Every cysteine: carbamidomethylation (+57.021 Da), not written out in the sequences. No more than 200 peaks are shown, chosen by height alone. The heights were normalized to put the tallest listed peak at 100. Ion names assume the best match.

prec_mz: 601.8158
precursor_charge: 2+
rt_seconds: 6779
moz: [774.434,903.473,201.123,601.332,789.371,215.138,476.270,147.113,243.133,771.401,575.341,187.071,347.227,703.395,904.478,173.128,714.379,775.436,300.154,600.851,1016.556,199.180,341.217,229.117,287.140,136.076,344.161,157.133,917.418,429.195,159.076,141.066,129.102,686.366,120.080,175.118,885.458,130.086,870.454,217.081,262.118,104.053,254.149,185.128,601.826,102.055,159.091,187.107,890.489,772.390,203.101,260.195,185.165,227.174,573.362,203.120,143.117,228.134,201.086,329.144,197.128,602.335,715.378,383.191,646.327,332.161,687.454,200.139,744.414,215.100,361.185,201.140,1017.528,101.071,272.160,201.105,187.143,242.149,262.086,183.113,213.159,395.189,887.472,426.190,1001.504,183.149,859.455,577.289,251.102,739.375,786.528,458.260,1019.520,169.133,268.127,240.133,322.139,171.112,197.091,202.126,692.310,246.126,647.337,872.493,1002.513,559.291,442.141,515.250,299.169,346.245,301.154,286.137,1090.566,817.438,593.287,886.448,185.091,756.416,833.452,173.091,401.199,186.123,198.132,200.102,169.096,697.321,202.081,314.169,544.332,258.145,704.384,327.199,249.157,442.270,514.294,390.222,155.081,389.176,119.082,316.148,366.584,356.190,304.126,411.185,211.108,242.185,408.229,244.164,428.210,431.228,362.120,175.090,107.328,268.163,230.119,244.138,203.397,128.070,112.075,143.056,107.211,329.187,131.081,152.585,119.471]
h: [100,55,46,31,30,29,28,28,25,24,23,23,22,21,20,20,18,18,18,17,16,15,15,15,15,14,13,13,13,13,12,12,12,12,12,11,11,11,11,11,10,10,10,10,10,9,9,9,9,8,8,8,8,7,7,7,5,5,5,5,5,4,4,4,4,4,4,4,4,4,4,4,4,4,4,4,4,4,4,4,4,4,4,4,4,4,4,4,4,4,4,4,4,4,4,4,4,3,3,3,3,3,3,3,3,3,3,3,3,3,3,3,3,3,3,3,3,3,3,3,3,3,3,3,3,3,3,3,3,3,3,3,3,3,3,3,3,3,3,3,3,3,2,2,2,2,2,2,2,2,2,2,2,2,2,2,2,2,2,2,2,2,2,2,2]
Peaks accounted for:
147.113,y1+
260.195,y2+
347.227,y3+
476.270,y4+
575.341,y5+
703.395,y6+
774.434,y7+
903.473,y8+
1016.556,y9+
187.071,b2+
300.154,b3+
429.195,b4+
129.102,y1-H2O+
130.086,y1-NH3+
242.185,y2-H2O+
458.260,y4-H2O+
686.366,y6-NH3+
756.416,y7-H2O+
885.458,y8-H2O+
886.448,y8-NH3+
411.185,b4-H2O+
159.076,a2+
272.160,a3+
401.199,a4+
299.169,int(AQV)
314.169,int(LEA)
316.148,int(VES)
329.144,int(EAQ)
428.210,int(EAQV)
101.071,immonium Q
102.055,immonium E
301.154,b3+ isotope
775.436,y7+ isotope
904.478,y8+ isotope
Peptide: ADLEAQVESLK
Confidence: fair, 80%
Alternative assignments: ADLEAQVQ(deam)SLK, speculative, 10%
More than one sequence is compatible with the scan.
Precursor neutral mass: 1201.617 Da

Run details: The biological material was derived from Homo sapiens. The sample: material: colorectal tissue, microdissected cells (FFPE); clinical group: cancer. Proteins were cut into peptides with trypsin. Precursors were fragmented using HCD.